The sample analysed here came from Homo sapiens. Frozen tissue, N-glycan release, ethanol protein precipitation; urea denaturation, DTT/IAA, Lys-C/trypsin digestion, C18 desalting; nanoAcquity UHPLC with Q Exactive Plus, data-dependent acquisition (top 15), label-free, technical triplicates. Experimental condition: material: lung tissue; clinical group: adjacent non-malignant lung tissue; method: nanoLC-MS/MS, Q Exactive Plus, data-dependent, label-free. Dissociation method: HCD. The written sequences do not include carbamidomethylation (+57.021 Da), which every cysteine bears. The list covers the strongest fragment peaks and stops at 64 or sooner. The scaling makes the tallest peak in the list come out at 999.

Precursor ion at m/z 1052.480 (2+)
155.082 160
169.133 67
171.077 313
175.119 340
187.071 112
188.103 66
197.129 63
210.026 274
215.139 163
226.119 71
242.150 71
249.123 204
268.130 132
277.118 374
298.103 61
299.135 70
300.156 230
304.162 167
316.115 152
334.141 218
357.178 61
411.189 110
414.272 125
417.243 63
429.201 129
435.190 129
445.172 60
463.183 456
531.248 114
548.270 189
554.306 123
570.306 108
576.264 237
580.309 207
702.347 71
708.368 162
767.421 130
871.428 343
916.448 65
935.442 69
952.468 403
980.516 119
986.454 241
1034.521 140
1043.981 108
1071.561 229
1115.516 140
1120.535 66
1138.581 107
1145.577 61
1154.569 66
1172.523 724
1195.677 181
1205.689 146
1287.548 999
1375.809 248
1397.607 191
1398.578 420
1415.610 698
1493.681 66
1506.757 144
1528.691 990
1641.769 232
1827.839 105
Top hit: FEGEILQDGEDYQYIER
Assignment confidence: very strong
Mods: none; Calculated monoisotopic mass: 2102.9433 Da; Explained intensity: 65%; Bond coverage: 14 of 16; Organism: Homo sapiens; Neutral mass: 2102.945 Da; Order not shown by the fragments: F1-E2, G9-E10
Ions assigned: 175.119 (y1+), 187.071 (internal EG), 242.150 (internal LQ), 249.123 (a2+), 277.118 (b2+), 298.103 (internal EGE-H2O), 300.156 (internal GEI), 304.162 (y2+), 316.115 (internal EGE), 334.141 (b3+), 357.178 (internal LQD), 417.243 (y3+), 429.201 (internal EGEI), 435.190 (a4+), 445.172 (b4-H2O+), 463.183 (b4+), 548.270 (a5+), 576.264 (b5+), 580.309 (y4+), 708.368 (y5+), 871.428 (y6+), 986.454 (y7+), 1172.523 (y9+), 1287.548 (y10+), 1397.607 (y11-H2O+), 1398.578 (y11-NH3+), 1415.610 (y11+), 1528.691 (y12+), 1641.769 (y13+), 1827.839 (y15+)